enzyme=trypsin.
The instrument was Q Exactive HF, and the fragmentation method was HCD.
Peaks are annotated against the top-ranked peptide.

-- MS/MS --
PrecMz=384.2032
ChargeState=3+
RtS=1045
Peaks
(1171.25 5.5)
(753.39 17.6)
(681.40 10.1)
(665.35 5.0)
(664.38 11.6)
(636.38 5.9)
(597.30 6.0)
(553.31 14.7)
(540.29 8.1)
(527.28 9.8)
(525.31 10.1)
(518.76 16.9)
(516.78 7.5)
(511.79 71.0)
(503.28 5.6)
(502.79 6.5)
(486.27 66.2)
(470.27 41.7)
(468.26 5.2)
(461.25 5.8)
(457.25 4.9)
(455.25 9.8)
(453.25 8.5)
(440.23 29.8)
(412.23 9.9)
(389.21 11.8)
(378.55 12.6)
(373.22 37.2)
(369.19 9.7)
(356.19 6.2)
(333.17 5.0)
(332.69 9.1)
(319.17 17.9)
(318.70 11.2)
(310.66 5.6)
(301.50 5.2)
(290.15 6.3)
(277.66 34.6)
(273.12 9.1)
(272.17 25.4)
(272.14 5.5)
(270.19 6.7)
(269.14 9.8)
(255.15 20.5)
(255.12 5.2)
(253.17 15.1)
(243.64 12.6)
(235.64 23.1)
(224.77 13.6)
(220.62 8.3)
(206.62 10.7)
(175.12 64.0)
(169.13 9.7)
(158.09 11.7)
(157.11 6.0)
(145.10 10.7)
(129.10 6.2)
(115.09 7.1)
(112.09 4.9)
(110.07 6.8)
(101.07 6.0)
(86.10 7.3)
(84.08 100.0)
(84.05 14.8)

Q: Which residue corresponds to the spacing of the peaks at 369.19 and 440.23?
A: Between the peaks lies a gap of 71.04, matching alanine (A), for which the residue mass is 71.04.

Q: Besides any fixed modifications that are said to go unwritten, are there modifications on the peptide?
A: Nope.

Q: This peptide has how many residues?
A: It has 10 residues.

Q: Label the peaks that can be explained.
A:
mz,ion
175.12,y1
290.15,y2
389.21,y3
486.27,y4
243.64,y4++
356.19,y6++
527.28,y9++
369.19,b3
440.23,b4
220.62,b4++
269.14,b5++
333.17,b6++
157.11,y1-H2O
158.09,y1-NH3
272.14,y2-H2O
273.12,y2-NH3
468.26,y4-H2O
597.30,y5-NH3
461.25,y8-NH3++
518.76,y9-NH3++
412.23,a4
84.05,immonium Q-NH3
101.07,immonium Q
112.09,immonium R-NH3

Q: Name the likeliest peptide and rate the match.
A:
1) PDRAPQPVDR - confident
Probably mixed in: KLRPGEPPTR, 3+, precursor 384.23. Ions: y3 373.22, y4 470.27, b6 681.40, y7 753.39